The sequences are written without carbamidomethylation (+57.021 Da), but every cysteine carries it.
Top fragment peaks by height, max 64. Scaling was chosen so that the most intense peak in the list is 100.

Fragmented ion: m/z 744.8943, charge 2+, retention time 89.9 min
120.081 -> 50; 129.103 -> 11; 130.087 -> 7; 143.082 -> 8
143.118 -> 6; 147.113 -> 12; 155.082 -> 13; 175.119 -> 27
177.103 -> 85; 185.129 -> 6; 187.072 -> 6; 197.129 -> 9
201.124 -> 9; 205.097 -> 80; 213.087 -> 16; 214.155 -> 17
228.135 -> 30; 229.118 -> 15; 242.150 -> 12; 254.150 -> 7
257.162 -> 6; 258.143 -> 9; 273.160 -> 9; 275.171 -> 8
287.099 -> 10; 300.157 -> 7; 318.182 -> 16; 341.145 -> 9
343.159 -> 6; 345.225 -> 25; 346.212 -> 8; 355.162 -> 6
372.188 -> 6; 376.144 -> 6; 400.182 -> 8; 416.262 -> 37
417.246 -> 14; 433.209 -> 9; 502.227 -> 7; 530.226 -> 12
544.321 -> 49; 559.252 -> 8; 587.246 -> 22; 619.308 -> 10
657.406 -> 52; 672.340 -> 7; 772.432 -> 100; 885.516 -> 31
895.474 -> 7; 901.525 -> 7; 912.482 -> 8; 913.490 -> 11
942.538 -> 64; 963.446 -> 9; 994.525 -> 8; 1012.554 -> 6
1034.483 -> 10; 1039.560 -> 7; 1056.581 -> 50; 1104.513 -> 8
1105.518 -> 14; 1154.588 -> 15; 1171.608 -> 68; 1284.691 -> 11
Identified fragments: 175.12 (y1), 345.23 (y3), 416.26 (y4), 544.32 (y5), 657.41 (y6), 772.43 (y7), 885.52 (y8), 942.54 (y9), 1056.58 (y10), 1171.61 (y11), 1284.69 (y12), 205.10 (b2), 318.18 (b3), 433.21 (b4), 1039.56 (y10-NH3), 1154.59 (y11-NH3), 530.23 (b5-NH3), 587.25 (b6-NH3), 177.10 (a2), 201.12 (int LD-CO), 229.12 (int LD), 287.10 (int DNG), 343.16 (int LDN), 400.18 (int LDNG), 120.08 (imm. F)
Peptide call: GFLDNGLDIQAGIR (confident)
Modified residues: none; Chemical formula: C65H105N19O21; Calculated monoisotopic mass: 1487.7732 Da; Precursor mass error: +0.5 ppm; Bonds covered: 11 of 13; From protein: TonB-dependent receptor (Pden_1368, A1B1S5); Location: 364-377; Protein's organism: Paracoccus denitrificans; Neutral mass: 1487.774 Da; Residues the ladder does not order: G1-F2, G12-I13
Further peaks fit a co-eluting peptide: QIIGESGLNVIAADDLSDAAQK [z=3] - 147.11 (y1), 242.15 (b2), 275.17 (y2), 346.21 (y3), 417.25 (y4), 619.31 (y6), 912.48 (b9), 1104.51 (y11)

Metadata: Source organism: Paracoccus denitrificans PD1222. Sample conditions: strain: PD1222; material: cells; time: mid-exponential phase; extract: SDS lysate, tryptic peptides (SP3). The digestion used trypsin. Instrument for these spectra: Q Exactive.